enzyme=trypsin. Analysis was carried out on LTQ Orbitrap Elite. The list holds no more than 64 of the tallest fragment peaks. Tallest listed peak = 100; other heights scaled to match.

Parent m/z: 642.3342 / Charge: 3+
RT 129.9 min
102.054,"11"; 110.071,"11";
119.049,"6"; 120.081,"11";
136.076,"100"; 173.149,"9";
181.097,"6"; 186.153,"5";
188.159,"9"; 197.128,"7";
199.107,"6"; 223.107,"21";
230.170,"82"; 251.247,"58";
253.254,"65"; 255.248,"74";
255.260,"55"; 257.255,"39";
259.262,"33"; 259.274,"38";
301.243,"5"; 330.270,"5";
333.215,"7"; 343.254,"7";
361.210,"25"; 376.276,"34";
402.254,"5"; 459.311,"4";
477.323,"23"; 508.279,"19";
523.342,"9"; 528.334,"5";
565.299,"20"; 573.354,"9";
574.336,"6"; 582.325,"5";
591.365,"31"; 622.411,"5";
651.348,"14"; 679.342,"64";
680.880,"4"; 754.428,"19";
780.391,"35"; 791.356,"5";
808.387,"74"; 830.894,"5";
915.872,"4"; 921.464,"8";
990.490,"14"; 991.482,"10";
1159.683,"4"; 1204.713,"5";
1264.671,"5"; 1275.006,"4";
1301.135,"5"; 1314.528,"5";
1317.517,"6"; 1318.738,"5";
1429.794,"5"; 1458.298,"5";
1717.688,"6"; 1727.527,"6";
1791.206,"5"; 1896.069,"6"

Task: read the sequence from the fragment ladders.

A neutral mass of 1923.981 Da follows from the precursor at m/z 642.3342 with charge 3+.

y ladder, starting at 19.018 for water plus a proton, read from the C-terminus:
y1 376.276: +357.258 = K(+229.16)
y2 477.323: +101.047 = T
y3 591.365: +114.042 = N
y4 754.428: +163.063 = Y
Mass difference, last y ion to MH+: 1170.56 = an unassigned stretch

b-ion series, N-terminus onward, starting at 1.007 (a proton):
b1 361.210: +360.203 = M with the terminal +229.16
b2 508.279: +147.069 = F
b3 565.299: +57.020 = G
b4 679.342: +114.043 = N
b5 808.387: +129.045 = E
b6 921.464: +113.077 = L/I

b 921.464 plus y 754.428 differs from the neutral mass plus two protons by 250.10 = a gap that fits S + Y (order open)

Sequence with mass gaps: (tmt)-MFGNEL[250.10]YNTK(tmt). Each L may be isoleucine.

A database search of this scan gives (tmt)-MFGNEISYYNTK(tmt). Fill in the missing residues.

The gap of 250.10 is SY, calculated 250.095.
Total: 1923.981 Da calculated, 1923.981 Da from the precursor.

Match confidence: 99%
Fragment assignments: immonium Y 136.076; whole tag 230.170; b5+ 808.387; b4+ 679.342; a5+ 780.391; y1+ 376.276; y3+ 591.365; b1+ 361.210; y2+ 477.323; b3+ 565.299; b2+ 508.279; y4+ 754.428; a4+ 651.348; b7-H2O+ 990.490; immonium F 120.081; immonium E 102.054; b7-NH3+ 991.482; y3-H2O+ 573.354; b6+ 921.464; a1+ 333.215; y3-NH3+ 574.336; b5-NH3+ 791.356; y2-H2O+ 459.311